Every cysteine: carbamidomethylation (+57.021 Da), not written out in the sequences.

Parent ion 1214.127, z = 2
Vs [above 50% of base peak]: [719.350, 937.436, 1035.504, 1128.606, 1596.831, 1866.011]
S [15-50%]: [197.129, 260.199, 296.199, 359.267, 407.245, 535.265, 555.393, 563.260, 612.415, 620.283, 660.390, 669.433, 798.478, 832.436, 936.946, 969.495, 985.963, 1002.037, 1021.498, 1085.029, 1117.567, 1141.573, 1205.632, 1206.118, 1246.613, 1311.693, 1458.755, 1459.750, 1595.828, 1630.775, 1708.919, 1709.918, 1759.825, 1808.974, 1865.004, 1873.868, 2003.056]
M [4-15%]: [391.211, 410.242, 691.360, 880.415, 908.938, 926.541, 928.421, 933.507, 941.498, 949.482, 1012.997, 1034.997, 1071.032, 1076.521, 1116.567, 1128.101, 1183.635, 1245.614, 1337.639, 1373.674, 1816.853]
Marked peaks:
- y2, 260.199
- y3, 359.267
- y5, 555.393
- y6, 612.415
- y7, 669.433
- y8, 798.478
- y9, 926.541
- y12, 1311.693
- y13, 1458.755
- y14, 1595.828
- y15, 1708.919
- y17, 1865.004
- y21++, 1128.101
- b6, 563.260
- b7, 620.283
- b8, 719.350
- b9, 832.436
- b10, 969.495
- b11, 1116.567
- b12, 1245.614
- b13, 1373.674
- b18++, 936.946
- b20++, 1034.997
- b18-NH3++, 928.421
- a6, 535.265
- a8, 691.360
- a10, 941.498
- parent-NH3++, 1205.632
- internal PVV, 296.199
- internal GPVH, 391.211
- internal HGVI, 407.245
- y14 isotope, 1596.831
Call: GDGPVHGVIHFEQQQEGGPVVLK (near certain, 99%)
Elemental formula: C108H167N31O33
Calculated monoisotopic mass: 2426.2343 Da
Share of listed intensity explained: 47%
Cleavages seen: 16 of 22
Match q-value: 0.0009
Observed mass: 2426.239 Da

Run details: The protease here was trypsin. Acquired on Q Exactive HF.